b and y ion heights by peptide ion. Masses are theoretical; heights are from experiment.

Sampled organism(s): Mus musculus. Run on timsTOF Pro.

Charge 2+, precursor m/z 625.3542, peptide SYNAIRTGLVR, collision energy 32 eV
365.146 / 62% (b3)
436.183 / 84% (b4)
444.293 / 70% (y4)
545.341 / 86% (y5)
549.267 / 100% (b5)
885.563 / 56% (y8)
976.521 / 73% (b9)
1075.589 / 40% (b10)

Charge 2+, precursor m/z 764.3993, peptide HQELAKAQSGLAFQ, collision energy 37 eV
395.167 / 49% (b3)
508.251 / 97% (b4)
535.287 / 56% (y5)
579.289 / 54% (b5)
622.320 / 50% (y6)
707.383 / 28% (b6)
750.378 / 47% (y7)
778.421 / 100% (b7)
906.479 / 47% (b8)
949.510 / 55% (y9)
993.511 / 8% (b9)
1020.547 / 75% (y10)

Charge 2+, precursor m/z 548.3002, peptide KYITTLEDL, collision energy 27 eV
376.171 / 32% (y3)
405.250 / 47% (b3)
489.255 / 17% (y4)
506.297 / 72% (b4)
590.303 / 19% (y5)
607.345 / 81% (b5)
691.351 / 32% (y6)
720.429 / 61% (b6)
804.435 / 23% (y7)
849.472 / 100% (b7)
964.499 / 60% (b8)
967.498 / 9% (y8)